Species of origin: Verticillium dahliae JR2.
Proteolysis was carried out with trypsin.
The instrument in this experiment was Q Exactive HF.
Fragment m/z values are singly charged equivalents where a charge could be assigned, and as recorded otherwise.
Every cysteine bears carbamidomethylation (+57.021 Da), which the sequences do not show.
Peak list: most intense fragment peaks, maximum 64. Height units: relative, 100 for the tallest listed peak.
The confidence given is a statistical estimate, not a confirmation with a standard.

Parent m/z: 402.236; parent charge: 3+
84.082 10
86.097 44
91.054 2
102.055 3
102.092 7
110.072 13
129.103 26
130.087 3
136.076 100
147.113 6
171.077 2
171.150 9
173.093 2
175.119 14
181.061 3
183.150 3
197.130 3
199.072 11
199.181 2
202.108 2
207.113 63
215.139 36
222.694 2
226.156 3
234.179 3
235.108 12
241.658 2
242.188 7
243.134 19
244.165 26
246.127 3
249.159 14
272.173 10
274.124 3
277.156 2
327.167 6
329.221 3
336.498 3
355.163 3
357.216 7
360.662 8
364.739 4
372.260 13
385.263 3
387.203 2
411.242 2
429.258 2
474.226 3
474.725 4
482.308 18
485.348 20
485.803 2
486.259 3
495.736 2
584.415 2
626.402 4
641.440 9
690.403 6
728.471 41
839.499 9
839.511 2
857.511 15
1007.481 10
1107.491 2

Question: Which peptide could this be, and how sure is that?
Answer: AYLESGVIKPK
Confidence: almost certain, 99%
Runners-up: none close

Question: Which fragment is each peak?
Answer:
| m/z | ion |
|---|---|
| 136.076 | imm(Y) |
| 207.113 | a2 |
| 86.097 | imm(L/I) |
| 728.471 | y7 |
| 215.139 | internal-LE-CO |
| 129.103 | y1-H2O |
| 244.165 | y2 |
| 485.348 | y4 |
| 243.134 | internal-LE |
| 857.511 | y8 |
| 249.159 | internal-YL-CO |
| 372.260 | y3 |
| 235.108 | b2 |
| 84.082 | imm(K-NH3) |
| 641.440 | y6 |
| 839.499 | y8-H2O |
| 242.188 | internal-IK |
| 357.216 | internal-SGVI |
| 147.113 | y1 |
| 364.739 | y7^2 |
| 226.156 | y2-H2O |
| 102.055 | imm(E) |
| 130.087 | y1-NH3 |
| 429.258 | y8^2 |
| 277.156 | internal-YL |
| 485.803 | y9^2 |
| 584.415 | y5 |

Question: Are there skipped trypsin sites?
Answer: Missed cleavages: none.

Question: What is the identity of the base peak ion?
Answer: You are looking at imm(Y) at m/z 136.076, which corresponds to the immonium ion of tyrosine.